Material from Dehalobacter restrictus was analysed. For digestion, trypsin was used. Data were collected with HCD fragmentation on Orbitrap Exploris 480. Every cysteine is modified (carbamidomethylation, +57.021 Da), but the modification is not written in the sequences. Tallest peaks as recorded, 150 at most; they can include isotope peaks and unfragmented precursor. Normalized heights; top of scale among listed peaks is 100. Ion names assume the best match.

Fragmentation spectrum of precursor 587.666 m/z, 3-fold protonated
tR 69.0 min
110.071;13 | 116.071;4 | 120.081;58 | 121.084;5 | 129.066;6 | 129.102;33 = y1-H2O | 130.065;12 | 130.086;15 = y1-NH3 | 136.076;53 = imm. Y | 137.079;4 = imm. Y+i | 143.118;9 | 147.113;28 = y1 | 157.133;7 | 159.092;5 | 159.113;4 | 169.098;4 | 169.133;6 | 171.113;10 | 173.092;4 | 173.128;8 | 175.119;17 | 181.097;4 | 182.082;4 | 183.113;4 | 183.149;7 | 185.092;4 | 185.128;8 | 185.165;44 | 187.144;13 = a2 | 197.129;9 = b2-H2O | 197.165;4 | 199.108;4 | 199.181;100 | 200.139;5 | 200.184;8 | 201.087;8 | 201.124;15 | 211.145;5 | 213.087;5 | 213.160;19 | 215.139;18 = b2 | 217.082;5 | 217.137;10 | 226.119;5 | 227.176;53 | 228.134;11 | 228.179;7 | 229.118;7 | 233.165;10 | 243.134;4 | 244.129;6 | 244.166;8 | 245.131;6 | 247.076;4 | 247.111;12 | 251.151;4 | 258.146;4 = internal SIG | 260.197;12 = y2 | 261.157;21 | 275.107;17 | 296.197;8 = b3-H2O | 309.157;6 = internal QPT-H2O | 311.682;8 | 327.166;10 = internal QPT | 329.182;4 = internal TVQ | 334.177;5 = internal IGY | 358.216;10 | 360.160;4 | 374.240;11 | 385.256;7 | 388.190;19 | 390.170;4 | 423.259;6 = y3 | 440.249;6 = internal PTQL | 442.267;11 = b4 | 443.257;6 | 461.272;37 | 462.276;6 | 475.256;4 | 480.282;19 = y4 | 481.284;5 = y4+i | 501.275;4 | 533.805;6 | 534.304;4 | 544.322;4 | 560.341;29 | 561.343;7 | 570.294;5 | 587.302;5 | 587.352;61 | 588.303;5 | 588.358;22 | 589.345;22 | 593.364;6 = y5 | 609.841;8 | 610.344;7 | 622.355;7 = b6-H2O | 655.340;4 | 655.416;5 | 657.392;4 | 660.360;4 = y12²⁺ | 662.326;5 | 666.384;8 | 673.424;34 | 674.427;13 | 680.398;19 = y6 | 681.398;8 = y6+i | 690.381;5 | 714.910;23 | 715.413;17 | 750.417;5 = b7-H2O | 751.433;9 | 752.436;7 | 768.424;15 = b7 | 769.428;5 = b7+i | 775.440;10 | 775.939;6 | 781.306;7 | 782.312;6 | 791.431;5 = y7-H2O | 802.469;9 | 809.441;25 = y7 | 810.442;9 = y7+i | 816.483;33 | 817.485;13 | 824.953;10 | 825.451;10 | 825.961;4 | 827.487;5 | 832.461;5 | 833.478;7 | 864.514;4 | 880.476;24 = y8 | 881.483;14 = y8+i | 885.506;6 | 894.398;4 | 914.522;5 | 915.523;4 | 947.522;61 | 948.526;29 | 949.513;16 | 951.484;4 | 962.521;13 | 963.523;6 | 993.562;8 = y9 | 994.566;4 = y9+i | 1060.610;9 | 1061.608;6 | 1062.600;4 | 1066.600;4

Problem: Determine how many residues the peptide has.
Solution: Number of residues: 16.

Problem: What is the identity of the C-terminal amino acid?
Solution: Lysine (K).

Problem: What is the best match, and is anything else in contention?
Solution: ITVQPTQLAESIGYLK
Match confidence: very strong, 99%
Could also be: none